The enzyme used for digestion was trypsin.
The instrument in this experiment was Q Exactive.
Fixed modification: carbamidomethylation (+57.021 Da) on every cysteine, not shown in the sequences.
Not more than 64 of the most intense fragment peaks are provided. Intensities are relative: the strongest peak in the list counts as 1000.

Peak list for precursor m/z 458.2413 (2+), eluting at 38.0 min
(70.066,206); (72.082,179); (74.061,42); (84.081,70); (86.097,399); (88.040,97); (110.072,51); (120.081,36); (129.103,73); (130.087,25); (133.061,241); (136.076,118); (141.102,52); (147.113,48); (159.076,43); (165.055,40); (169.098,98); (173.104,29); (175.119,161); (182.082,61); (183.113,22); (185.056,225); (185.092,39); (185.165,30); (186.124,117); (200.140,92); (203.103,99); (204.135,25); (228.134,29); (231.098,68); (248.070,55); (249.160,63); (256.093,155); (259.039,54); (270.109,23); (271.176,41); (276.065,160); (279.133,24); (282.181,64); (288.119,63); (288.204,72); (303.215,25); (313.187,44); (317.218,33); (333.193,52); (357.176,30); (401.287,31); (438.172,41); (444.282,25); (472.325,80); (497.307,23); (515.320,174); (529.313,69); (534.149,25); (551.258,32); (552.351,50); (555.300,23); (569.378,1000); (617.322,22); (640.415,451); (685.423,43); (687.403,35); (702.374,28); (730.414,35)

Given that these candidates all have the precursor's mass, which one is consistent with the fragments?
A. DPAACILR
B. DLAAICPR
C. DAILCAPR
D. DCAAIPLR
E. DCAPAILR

E, which is DCAPAILR. b and y ions matched to peaks: 3 for A, 1 for B, 1 for C, 5 for D and 7 for E.

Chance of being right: 99%
Peak annotations:
70.066  immonium P
86.097  immonium L/I
88.040  a1
141.102  int AP-CO
169.098  int AP
175.119  y1
248.070  a2
271.176  y2-NH3
276.065  b2
282.181  int PAI
288.204  y2
401.287  y3
472.325  y4
552.351  y5-NH3
569.378  y5
640.415  y6
Likely co-fragmented peptide: TEGIPTLGK (2+), giving y1 147.113, y2 204.135, b2 231.098, b3 288.119, y3 317.218, y5 515.320, y7 685.423